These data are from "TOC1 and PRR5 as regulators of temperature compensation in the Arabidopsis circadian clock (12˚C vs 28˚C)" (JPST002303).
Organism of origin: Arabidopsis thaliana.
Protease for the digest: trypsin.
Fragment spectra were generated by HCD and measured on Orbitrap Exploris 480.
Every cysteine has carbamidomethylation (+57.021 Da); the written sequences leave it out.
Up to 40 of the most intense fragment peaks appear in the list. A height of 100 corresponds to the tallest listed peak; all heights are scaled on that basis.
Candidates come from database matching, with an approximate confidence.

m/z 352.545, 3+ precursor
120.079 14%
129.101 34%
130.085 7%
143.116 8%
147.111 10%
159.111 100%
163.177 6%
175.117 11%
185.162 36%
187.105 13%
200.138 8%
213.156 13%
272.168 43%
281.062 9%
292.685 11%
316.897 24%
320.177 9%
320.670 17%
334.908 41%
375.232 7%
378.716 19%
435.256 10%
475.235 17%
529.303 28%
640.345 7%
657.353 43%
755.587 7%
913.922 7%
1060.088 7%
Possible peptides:
1) SVLVQKEPR | 0.99
Mods: none
Elemental formula: C46H82N14O14
Explained intensity: 60%
Bonds covered: 6 of 8
Order taken from the database: S1-V2, K6-E7
Fragment matches:
159.11	a2
272.17	y2
657.35	y5
185.16	int VL-CO
529.30	y4
378.72	y6²⁺
320.67	y5-NH3²⁺
213.16	int VL
187.11	b2
175.12	y1
435.26	y7²⁺
320.18	y5-H2O²⁺